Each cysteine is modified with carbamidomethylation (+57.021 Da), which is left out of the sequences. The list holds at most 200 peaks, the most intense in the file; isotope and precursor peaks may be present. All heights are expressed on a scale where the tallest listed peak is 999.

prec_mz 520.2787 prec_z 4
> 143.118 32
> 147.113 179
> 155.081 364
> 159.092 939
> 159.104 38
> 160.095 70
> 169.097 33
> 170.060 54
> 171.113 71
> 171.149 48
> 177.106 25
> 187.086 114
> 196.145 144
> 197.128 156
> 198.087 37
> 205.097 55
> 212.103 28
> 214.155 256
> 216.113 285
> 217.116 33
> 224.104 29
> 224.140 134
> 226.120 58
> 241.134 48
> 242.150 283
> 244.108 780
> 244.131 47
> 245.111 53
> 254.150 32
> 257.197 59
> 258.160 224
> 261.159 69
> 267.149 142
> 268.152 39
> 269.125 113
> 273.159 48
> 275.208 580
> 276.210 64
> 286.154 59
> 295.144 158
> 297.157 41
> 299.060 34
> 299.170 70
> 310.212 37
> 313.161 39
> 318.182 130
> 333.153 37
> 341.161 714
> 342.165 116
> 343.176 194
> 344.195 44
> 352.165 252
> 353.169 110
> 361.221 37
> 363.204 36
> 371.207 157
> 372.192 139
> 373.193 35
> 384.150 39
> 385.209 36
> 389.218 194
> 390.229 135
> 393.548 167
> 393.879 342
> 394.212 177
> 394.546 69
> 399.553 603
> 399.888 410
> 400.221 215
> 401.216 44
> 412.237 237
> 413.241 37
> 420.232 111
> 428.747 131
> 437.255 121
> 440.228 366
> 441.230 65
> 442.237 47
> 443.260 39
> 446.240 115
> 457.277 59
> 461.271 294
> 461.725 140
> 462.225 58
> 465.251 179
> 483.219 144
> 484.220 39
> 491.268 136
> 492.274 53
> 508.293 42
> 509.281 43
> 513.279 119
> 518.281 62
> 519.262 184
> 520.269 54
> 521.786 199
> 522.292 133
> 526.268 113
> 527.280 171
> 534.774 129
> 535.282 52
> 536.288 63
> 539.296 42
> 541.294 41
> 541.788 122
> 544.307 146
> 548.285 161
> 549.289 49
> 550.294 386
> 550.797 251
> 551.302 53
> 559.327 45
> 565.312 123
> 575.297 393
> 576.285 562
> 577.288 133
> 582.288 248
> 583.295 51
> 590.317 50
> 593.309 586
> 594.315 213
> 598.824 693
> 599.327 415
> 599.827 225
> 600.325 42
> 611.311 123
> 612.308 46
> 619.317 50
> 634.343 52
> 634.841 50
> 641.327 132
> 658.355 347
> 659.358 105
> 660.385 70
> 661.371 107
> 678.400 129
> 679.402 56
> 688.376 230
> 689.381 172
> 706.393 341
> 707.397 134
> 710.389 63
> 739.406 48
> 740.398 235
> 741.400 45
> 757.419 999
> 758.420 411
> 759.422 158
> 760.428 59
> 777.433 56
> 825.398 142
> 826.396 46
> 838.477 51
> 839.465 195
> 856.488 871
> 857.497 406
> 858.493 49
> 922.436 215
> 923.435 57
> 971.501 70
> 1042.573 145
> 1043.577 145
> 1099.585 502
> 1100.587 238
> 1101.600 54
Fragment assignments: no ion series assigned
Best match: none found
Precursor neutral mass: 2077.086 Da

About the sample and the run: Sample from Homo sapiens. Proteins were subjected to digestion with trypsin. How were the spectra acquired? On Q Exactive HF, using HCD.